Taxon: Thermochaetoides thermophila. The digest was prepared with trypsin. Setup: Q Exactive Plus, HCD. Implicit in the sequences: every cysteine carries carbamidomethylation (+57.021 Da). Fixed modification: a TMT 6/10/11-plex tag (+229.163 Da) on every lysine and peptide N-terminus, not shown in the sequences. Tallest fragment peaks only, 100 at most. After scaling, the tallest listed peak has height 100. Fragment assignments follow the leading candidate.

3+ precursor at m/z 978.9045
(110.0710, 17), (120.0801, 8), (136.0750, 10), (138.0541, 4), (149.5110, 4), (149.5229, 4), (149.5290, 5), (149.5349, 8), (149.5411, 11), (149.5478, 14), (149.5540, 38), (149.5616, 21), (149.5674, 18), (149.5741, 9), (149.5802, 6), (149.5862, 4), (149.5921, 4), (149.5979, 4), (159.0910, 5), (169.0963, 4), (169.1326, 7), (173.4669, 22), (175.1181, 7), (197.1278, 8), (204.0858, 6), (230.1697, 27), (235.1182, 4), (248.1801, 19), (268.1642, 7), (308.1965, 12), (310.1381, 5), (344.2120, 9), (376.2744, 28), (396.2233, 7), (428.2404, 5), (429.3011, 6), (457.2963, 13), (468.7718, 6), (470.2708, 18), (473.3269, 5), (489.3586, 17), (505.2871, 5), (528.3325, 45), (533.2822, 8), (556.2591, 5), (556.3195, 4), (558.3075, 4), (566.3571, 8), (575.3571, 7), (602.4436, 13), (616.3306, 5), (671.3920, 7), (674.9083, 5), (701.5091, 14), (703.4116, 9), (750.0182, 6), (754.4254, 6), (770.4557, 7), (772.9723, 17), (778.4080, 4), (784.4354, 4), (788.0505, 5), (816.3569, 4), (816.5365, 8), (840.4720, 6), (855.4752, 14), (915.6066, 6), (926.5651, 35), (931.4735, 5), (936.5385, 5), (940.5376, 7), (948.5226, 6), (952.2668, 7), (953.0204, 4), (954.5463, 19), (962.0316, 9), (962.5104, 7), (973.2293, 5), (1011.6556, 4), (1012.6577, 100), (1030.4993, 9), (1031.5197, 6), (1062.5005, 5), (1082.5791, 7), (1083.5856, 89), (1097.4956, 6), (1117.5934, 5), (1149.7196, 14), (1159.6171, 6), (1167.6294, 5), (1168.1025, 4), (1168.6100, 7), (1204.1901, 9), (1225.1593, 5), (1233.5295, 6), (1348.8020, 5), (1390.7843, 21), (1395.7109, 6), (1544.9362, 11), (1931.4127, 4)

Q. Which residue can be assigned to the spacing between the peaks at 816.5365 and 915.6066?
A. The interval measures 99.0701 and matches valine (V), residue mass 99.0684.

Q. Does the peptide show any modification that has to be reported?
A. Modifications to report: none.

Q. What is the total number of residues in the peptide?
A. Its length is 23 residues.

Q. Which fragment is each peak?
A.
1012.6577 y7
1083.5856 b8
528.3325 b3
926.5651 y15^2+
376.2744 y1
230.1697 intact tag
1390.7843 b11
954.5463 b7
110.0710 immonium H
772.9723 y12^2+
489.3586 y2
855.4752 b6
701.5091 y4
1149.7196 y8
602.4436 y3
457.2963 b2
308.1965 int(PPL)
1544.9362 y12
1204.1901 y20^2+
344.2120 b1
962.0316 b16^2+
566.3571 y8-H2O^2+
533.2822 int(PVAQH)
816.5365 y5
197.1278 int(PV)
169.1326 int(PV-CO)
268.1642 int(PVA)
575.3571 y8^2+
396.2233 int(PVAQ)
429.3011 a2
915.6066 y6
754.4254 b5
1117.5934 b19^2+
973.2293 prec-NH3^3+
936.5385 b7-H2O
674.9083 y10^2+
1348.8020 y10
556.2591 int(PETVE)
169.0963 int(AP)
235.1182 int(HP)
953.0204 b16-H2O^2+

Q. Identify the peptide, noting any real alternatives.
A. NLAPETVEPPLPVAQHPVDVLLK
Reliability: 0.99

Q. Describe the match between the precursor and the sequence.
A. The theoretical value, m/z 978.9071, yields a relative error of -2.7 ppm.

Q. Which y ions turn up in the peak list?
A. y1, y2, y3, y4, y5, y6, y7, y8, y10, y12, y15 and y20.